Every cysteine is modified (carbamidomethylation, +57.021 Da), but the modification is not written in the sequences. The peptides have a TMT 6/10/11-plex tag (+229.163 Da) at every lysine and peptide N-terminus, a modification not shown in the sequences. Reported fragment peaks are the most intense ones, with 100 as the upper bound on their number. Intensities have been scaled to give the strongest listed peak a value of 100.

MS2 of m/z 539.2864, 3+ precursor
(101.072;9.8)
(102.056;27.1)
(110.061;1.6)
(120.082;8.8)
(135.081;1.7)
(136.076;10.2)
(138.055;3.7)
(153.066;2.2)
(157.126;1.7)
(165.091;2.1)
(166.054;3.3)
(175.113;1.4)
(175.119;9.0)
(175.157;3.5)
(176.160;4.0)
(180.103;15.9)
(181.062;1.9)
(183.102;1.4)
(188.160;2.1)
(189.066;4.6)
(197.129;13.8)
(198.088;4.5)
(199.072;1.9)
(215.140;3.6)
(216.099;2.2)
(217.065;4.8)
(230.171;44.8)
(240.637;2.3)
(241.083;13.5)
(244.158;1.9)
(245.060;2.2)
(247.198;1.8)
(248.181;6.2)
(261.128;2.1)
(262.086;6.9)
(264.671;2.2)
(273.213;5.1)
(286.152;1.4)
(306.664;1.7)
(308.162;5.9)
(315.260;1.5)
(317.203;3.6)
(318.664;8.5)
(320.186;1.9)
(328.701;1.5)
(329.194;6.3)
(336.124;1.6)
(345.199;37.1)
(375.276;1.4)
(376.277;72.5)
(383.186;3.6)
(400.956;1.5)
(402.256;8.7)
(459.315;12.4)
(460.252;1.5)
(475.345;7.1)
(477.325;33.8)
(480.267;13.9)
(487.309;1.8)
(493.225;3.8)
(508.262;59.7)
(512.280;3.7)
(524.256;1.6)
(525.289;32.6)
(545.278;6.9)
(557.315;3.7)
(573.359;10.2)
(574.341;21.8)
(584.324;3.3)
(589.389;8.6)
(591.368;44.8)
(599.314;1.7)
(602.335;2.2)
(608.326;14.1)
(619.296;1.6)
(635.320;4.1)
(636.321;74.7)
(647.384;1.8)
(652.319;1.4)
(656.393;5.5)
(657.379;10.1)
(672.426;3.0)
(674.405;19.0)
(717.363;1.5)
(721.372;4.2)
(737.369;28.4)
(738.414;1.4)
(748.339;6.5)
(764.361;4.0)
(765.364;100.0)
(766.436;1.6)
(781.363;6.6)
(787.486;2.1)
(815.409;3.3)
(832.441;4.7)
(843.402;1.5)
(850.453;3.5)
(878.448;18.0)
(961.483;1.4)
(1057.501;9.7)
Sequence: DYQELM[Oxidation]NTK, almost certain, 99%
PTMs: oxidation on M6
Calculated mass: 1614.8329 Da
Backbone bonds with an ion: 8 of 8
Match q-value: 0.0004
Measured neutral mass: 1614.837 Da
Labelled peaks:
101.072  imm. Q
102.056  imm. E
136.076  imm. Y
198.088  internal-NT-H2O
216.099  internal-NT
230.171  tag ion
261.128  internal-LM[Oxidation]
262.086  internal-M[Oxidation]N
317.203  a1
345.199  b1
376.277  y1
459.315  y2-H2O
477.325  y2
480.267  a2
508.262  b2
573.359  y3-H2O
574.341  y3-NH3
591.368  y3
608.326  a3
619.296  b3-NH3
636.321  b3
674.405  y4-CH4SO
721.372  y4-NH3
737.369  a4
748.339  b4-NH3
765.364  b4
787.486  y5-CH4SO
850.453  a5
878.448  b5
961.483  b6-CH4SO

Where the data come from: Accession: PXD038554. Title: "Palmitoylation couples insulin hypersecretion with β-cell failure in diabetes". The analysed material came from Mus musculus. Experimental condition: material: pancreatic islets; extract: acyl-RAC palmitoylated protein enrichment. enzyme=trypsin. Acquisition was done on Q Exactive HF.